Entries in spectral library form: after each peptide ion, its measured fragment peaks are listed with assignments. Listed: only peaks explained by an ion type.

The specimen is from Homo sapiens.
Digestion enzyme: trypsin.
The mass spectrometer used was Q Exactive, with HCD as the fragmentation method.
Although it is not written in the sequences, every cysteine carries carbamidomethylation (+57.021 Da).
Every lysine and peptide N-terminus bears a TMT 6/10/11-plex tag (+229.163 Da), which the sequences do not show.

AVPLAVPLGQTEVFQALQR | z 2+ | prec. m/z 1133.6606
175.119 [9%][y1] 183.149 [10%][internal-PL-CO] 211.144 [9%][internal-PL] 230.170 [39%][whole tag]
273.212 [28%][a1] 282.181 [20%][internal-PLA] 301.208 [100%][b1] 372.281 [38%][a2]
381.250 [6%][internal-VPLA] 396.224 [7%][internal-PLGQ] 400.276 [93%][b2] 487.301 [3%][y4]
582.418 [9%][a4] 610.412 [23%][b4] 626.315 [4%][internal-PLGQTE] 653.454 [8%][a5]
681.450 [40%][b5] 752.521 [4%][a6] 762.428 [5%][y6] 780.518 [21%][b6]
861.492 [8%][y7] 1276.667 [8%][y11] 1469.782 [7%][y13-NH3] 1486.802 [54%][y13]
1585.869 [7%][y14] 1586.873 [8%][y14 iso1] 1656.914 [5%][y15] 1657.911 [8%][y15 iso1]
1867.045 [31%][y17] 1868.046 [45%][y17 iso1]
Match probability: 99%

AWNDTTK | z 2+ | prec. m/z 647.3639
159.091 [3%][Imm-W] 230.170 [100%][whole tag] 273.212 [22%][a1] 301.207 [38%][b1]
376.275 [30%][y1] 459.294 [5%][a2] 477.323 [11%][y2] 487.288 [8%][b2]
578.370 [26%][y3] 601.329 [3%][b3] 693.396 [11%][y4] 716.354 [26%][b4]
807.444 [9%][y5] 817.401 [10%][b5] 918.457 [3%][b6] 993.521 [14%][y6]
Match probability: 99%

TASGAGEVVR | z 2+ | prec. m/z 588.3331
158.092 [15%][y1-NH3] 175.119 [79%][y1] 230.170 [68%][whole tag] 257.160 [25%][y2-NH3]
274.188 [5%][y2] 303.223 [8%][a1] 331.218 [27%][b1] 373.255 [24%][y3]
402.255 [7%][b2] 489.287 [21%][b3] 546.310 [15%][b4] 579.326 [15%][p-H2O²⁺]
617.345 [16%][b5] 674.367 [38%][b6] 687.380 [8%][y7] 774.408 [15%][y8]
775.415 [21%][a7] 803.410 [100%][b7] 845.443 [29%][y9] 902.478 [37%][b8]
Match probability: 99%